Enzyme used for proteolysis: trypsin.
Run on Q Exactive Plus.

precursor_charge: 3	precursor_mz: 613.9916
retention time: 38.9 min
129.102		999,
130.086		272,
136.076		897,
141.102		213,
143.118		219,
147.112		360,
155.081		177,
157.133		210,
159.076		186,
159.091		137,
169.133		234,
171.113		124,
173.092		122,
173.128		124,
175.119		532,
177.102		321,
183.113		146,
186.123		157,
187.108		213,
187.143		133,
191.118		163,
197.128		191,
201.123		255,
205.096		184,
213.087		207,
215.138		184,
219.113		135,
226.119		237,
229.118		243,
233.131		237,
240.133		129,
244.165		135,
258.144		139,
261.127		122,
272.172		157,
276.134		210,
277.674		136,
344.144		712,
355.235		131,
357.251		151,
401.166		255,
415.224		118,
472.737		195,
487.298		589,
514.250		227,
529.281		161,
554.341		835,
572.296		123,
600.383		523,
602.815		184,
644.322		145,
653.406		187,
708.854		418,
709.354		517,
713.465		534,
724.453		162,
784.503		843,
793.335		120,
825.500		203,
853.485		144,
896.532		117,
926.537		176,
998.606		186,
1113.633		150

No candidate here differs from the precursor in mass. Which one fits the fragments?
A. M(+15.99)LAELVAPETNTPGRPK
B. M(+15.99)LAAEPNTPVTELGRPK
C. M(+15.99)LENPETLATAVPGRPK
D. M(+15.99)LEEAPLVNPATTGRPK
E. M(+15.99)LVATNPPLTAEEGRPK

M(+15.99)LENPETLATAVPGRPK, listed as C.

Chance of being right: 99%
Fragment annotation: y1-H2O+ at 129.102, y1-NH3+ at 130.086, y1+ at 147.112, b2-CH4SO+ at 197.128, a2+ at 233.131, y2+ at 244.165, b2+ at 261.127, y5++ at 277.674, y5+ at 554.341, y6+ at 653.406, y7+ at 724.453, y8+ at 825.500, y9+ at 896.532